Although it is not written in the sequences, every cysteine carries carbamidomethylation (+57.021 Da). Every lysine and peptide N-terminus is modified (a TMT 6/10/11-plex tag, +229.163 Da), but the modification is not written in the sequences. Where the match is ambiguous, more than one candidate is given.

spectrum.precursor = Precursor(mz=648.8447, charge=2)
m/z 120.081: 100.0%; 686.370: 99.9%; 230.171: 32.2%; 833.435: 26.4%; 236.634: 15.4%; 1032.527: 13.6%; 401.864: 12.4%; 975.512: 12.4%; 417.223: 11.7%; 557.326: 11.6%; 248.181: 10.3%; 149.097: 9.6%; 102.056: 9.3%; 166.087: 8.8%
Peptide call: AQQEFAAGVF
Probability correct: 0.99
Mass error: +2.7 ppm | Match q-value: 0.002 | Observed mass: 1295.675 Da
Assigned peaks: 102.056 immonium E, 120.081 immonium F, 166.087 y1, 230.171 tag ion, 557.326 b3, 686.370 b4, 833.435 b5, 975.512 b7, 1032.527 b8

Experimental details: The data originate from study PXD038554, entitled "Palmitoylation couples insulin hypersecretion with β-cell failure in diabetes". Organism(s): Mus musculus. Recorded for this sample: material: pancreatic islets; extract: acyl-RAC palmitoylated protein enrichment. The sample was digested using trypsin. Run on Q Exactive HF.